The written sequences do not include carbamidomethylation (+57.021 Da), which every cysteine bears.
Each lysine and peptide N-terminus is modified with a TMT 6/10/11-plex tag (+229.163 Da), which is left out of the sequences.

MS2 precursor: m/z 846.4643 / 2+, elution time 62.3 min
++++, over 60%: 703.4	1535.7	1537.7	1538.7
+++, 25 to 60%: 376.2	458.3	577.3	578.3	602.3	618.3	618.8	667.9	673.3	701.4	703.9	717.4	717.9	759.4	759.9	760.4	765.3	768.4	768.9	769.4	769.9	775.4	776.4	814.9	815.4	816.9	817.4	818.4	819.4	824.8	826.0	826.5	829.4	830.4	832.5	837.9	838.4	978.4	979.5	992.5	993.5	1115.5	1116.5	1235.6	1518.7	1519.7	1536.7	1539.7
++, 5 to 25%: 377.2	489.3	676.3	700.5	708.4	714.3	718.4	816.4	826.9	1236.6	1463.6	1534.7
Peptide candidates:
* FAEHGETLAMK, high
Modified residues: only the fixed ones | Precursor mass error: +1.3 ppm | Matched intensity: 14% | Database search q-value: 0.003 | Order not fixed by the main ion series: F1-E3, G5-L8, A9-M10
Annotation:
| m/z | ion |
|---|---|
| 376.2 | y1 +K |
| 578.3 | y3 +AM |
| 978.4 | y7 |
| 1115.5 | y8 +H |
| 577.3 | b3 +FAE |
| 714.3 | b4 +H |
| 489.3 | y2-H2O |
| 673.3 | y4-H2O |
| 837.9 | parent-H2O++ |
| 1116.5 | y8 13C |

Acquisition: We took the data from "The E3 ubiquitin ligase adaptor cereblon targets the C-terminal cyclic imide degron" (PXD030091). The study covers Homo sapiens and Bos taurus. Experimental condition: strain: HEK293T; material: cells. For digestion, trypsin was used. Instrument and fragmentation method: Orbitrap Fusion Lumos, CID. Fragments were measured at unit resolution, so match them within 0.5 m/z.